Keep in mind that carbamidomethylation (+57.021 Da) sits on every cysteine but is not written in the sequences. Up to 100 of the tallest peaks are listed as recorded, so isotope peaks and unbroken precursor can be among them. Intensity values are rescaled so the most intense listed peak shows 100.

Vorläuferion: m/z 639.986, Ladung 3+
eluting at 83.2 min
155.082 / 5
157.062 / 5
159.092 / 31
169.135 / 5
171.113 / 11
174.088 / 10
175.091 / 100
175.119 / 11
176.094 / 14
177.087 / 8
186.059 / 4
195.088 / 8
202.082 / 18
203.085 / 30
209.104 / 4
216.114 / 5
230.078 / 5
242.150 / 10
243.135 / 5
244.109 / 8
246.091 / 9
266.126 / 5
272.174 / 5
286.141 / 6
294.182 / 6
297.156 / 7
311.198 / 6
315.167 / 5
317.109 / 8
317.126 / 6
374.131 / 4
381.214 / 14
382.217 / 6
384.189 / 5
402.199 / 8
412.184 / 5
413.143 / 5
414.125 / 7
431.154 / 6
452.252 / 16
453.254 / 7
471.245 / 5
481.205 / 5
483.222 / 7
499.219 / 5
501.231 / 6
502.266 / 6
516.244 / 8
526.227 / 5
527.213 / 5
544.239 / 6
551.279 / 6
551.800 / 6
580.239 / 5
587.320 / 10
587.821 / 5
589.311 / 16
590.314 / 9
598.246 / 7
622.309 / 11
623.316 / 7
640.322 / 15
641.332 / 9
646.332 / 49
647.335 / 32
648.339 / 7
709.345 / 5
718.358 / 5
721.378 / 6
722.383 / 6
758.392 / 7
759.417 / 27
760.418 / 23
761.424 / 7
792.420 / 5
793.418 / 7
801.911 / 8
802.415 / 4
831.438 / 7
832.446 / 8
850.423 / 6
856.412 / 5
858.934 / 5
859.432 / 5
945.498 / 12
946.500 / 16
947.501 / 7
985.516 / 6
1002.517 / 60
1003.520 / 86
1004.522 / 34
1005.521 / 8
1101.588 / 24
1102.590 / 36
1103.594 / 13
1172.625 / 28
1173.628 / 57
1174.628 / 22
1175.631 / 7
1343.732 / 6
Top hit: AMNSGDGIAVGWLGHASFK - probable
Modified residues: none; Molecular formula: C85H128N24O25S; Theoretical neutral mass: 1916.9203 Da; Bonds covered: 12 of 18; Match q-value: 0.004; Protein: Photosystem II CP47 reaction center protein (psbB, P37255); Organism: Chlamydomonas reinhardtii; Observed mass: 1916.936 Da; Order not fixed by the main ion series: A1-M2, S4-I8, F18-K19
Marked peaks: 159.092 = immonium W, 175.091 = a2, 176.094 = a2 M+1, 203.085 = b2, 230.078 = int GDG, 242.150 = int GIA, 266.126 = int GHA, 286.141 = int DGI, 294.182 = y2, 317.109 = int SGDG, 317.126 = b3, 374.131 = int NSGD, 381.214 = y3, 382.217 = y3 M+1, 452.252 = y4, 453.254 = y4 M+1, 589.311 = y5, 590.314 = y5 M+1, 646.332 = y6, 647.335 = y6 M+1, 648.339 = y6 M+2, 759.417 = y7, 760.418 = y7 M+1, 761.424 = y7 M+2, 945.498 = y8, 1002.517 = y9, 1101.588 = y10, 1172.625 = y11

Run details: The sample was taken from Chlamydomonas reinhardtii. Protease for the digest: trypsin. Data acquired on Orbitrap Exploris 480.